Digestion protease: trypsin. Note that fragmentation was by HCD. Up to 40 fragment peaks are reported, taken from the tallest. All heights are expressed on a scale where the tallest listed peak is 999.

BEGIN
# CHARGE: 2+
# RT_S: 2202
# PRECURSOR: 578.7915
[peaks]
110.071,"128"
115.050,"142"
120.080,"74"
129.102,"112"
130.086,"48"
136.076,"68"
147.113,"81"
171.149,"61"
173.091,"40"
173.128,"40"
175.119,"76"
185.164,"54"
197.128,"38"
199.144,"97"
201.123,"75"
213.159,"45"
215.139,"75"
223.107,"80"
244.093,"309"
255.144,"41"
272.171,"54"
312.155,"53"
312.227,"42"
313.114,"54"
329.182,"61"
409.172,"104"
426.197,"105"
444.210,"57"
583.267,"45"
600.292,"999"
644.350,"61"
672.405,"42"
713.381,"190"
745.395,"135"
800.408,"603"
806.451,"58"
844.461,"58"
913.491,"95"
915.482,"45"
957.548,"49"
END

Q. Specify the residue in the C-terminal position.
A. Arginine, i.e. R.

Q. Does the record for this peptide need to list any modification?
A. Modifications to report: none.

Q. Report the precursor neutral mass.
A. Using (m/z − 1.00728) × 2, the mass is 1155.568 Da.

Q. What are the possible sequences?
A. GGEISIPCQPR
Assignment confidence: 99%

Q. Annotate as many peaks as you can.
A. 115.050 is b2 | 173.128 is int IS-CO | 175.119 is y1 | 201.123 is int IS | 244.093 is b3 | 255.144 is y2-NH3 | 272.171 is y2 | 426.197 is b5-H2O | 444.210 is b5 | 583.267 is y5-NH3 | 600.292 is y5 | 713.381 is y6 | 800.408 is y7 | 913.491 is y8

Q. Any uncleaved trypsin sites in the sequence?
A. Count: 0.

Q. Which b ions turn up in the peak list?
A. b2, b3 and b5.

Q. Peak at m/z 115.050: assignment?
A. What appears at m/z 115.050 is b2, namely the first 2 residues (GG), charge 1+.

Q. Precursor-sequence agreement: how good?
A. Expected m/z 578.7926; deviation -1.9 ppm.